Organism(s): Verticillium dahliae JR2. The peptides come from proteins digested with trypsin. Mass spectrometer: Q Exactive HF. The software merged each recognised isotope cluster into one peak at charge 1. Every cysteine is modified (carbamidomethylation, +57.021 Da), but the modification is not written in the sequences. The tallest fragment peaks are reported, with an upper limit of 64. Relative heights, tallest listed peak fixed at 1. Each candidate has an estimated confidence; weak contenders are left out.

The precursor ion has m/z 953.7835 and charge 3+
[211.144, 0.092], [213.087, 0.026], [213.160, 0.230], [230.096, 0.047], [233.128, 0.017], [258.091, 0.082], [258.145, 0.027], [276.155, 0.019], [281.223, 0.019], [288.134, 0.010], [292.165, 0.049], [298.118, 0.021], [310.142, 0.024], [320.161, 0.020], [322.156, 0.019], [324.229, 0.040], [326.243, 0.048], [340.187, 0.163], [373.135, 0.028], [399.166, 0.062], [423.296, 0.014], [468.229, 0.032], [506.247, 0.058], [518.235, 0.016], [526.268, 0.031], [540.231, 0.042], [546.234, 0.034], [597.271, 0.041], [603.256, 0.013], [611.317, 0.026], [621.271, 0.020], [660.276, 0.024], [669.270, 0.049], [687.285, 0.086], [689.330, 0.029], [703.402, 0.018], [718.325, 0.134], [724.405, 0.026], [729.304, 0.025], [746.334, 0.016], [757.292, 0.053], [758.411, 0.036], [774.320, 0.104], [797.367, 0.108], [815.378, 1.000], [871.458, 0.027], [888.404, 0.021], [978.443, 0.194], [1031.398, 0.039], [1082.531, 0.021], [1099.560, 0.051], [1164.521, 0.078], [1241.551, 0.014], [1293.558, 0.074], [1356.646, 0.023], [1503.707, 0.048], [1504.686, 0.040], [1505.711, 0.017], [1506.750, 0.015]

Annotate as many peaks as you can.
276.16	y2
506.25	y4
621.27	y5
718.33	y6
815.38	y7
978.44	y8
1164.52	y9
1293.56	y10
1503.71	y12
213.16	b2
326.24	b3
423.30	b4
724.41	b6
1099.56	b10
1356.65	b12
258.15	y2-18
603.26	y5-18
797.37	y7-18
1082.53	b10-17
211.14	IP internal
213.09	PD internal
230.10	PC-28 internal
258.09	PC internal
310.14	PPD internal
324.23	LIP internal
340.19	PIE internal
399.17	PDW internal
468.23	PCPI internal
526.27	PIEW internal
540.23	PPDTE internal
546.23	PDWF internal
597.27	PCPIE internal
660.28	PDWFGG internal
669.27	PPDTEE internal
689.33	PIEWY internal

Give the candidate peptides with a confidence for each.
VLIPDWFGGNPCPIEWYPPDTEEK (0.99)